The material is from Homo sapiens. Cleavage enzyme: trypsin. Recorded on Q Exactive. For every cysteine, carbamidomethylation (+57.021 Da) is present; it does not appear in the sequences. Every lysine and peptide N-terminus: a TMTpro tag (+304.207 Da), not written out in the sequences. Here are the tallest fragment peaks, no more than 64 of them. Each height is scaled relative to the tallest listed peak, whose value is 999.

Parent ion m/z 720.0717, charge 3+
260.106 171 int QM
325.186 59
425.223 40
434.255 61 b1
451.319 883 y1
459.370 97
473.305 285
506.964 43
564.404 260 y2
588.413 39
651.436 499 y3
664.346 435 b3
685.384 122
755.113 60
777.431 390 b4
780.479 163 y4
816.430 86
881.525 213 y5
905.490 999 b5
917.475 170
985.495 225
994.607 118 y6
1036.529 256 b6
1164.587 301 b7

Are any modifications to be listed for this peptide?
Negative.

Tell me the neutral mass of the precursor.
2157.193 Da, the result of (m/z minus 1.00728) times 3.

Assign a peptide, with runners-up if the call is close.
ETELQMQLTESLK
Estimated confidence: confident
Other candidates: none in contention

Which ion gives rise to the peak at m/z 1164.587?
Ion: b7. m/z: 1164.587. Corresponds to the first 7 residues (ETELQMQ), charge 1+.

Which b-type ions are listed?
b1, b3, b4, b5, b6 and b7.

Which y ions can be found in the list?
y1, y2, y3, y4, y5 and y6.

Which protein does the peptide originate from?
FK506-binding protein 15 (FKBP15, Q5T1M5), residues 666 to 678.